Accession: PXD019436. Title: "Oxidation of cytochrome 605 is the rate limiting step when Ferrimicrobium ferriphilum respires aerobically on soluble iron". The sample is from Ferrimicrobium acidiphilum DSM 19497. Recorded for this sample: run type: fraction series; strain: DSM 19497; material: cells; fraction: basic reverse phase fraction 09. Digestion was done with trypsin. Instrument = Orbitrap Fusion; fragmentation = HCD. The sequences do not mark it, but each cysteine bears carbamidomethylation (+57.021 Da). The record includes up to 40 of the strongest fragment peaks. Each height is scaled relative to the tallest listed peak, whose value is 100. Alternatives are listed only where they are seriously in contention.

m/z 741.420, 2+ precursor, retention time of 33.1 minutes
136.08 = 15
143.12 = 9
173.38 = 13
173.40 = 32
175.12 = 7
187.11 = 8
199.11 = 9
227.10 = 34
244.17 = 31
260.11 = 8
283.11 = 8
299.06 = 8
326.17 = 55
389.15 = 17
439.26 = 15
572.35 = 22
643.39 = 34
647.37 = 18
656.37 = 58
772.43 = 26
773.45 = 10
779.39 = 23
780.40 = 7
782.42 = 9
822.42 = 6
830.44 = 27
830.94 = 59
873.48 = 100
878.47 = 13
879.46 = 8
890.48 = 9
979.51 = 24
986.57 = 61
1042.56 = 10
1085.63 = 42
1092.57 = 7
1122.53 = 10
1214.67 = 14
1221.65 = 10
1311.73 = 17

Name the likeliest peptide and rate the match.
{"AVPEVITEAGGVAIR": "confident"}

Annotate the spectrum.
y1+ +R (175.12), y6+ (572.35), y7+ +A (643.39), y8+ +E (772.43), y9+ +T (873.48), y10+ +I (986.57), y11+ +V (1085.63), y12+ +E (1214.67), y13+ +P (1311.73), y13++ (656.37), y13-H2O++ (647.37), a2+ (143.12), internal-PE-CO (199.11), internal-PE (227.10), internal-VPE (326.17), internal-PEVI (439.26)

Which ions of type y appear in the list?
y1, y6, y7, y8, y9, y10, y11, y12 and y13.

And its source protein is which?
Phosphomannomutase/phosphoglucomutase (algC, A0A0D8FVV0), residues 285 to 299.

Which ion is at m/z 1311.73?
It is y13+ at m/z 1311.73: the last 13 residues (PEVITEAGGVAIR), charge 1+.